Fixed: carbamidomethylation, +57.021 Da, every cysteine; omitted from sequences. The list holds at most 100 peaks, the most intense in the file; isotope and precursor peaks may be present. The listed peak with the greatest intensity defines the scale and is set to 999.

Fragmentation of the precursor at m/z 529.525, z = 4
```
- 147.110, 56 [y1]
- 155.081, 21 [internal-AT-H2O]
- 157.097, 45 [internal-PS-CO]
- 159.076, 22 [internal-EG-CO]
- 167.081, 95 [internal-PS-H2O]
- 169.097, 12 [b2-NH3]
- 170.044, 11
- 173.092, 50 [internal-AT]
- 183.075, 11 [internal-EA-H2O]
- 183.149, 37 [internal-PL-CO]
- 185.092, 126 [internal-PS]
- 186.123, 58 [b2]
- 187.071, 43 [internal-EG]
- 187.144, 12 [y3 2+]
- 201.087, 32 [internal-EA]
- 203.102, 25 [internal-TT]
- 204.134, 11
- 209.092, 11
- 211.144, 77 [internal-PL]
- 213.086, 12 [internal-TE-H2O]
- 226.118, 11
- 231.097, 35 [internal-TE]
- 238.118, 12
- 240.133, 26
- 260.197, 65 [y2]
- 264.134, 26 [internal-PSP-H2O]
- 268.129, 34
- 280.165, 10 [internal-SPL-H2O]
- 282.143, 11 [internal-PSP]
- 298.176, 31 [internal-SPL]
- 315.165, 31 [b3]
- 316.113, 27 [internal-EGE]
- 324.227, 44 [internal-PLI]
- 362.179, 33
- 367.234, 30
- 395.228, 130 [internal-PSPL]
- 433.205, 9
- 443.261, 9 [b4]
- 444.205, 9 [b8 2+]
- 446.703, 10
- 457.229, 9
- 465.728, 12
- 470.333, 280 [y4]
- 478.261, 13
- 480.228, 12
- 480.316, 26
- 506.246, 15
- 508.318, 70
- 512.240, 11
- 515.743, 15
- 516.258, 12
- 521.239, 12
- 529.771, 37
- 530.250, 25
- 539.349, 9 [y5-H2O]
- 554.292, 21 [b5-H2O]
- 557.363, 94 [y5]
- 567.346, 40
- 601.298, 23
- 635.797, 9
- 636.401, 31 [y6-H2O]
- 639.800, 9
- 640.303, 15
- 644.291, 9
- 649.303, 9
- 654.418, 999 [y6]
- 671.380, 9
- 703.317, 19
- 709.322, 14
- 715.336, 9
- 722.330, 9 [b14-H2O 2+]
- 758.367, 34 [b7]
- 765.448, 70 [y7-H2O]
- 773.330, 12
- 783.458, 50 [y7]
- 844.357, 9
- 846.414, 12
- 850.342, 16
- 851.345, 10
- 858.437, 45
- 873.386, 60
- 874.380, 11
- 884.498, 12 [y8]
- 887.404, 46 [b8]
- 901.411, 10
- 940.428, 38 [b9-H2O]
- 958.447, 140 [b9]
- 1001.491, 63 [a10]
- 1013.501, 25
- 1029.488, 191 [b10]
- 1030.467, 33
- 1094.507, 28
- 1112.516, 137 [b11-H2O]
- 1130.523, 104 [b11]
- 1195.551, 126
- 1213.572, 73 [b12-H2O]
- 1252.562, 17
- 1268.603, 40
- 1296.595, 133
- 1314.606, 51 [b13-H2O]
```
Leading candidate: GKEKEGEEAATTTEPSPLIK
Assignment confidence: 0.99
Monoisotopic mass: 2114.0743 Da
Explained intensity: 75%
Backbone bonds with an ion: 16 of 19
Source protein: Tetratricopeptide SHNi-TPR domain-containing protein (SMACR_07816, A0A8S8ZRA2)
Residues: 233-252
Taxon: Sordaria macrospora
Order not fixed by the main ion series: G1-K2, E5-E7

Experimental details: The sample material stems from Sordaria macrospora. Sample details: strain: R19027 (wild type); genotype: wild type; genome: PRJNA391581; material: mycelium; time: 7 days; medium: BMM liquid medium; method: trypsin digestion, pH 8. Digest: trypsin.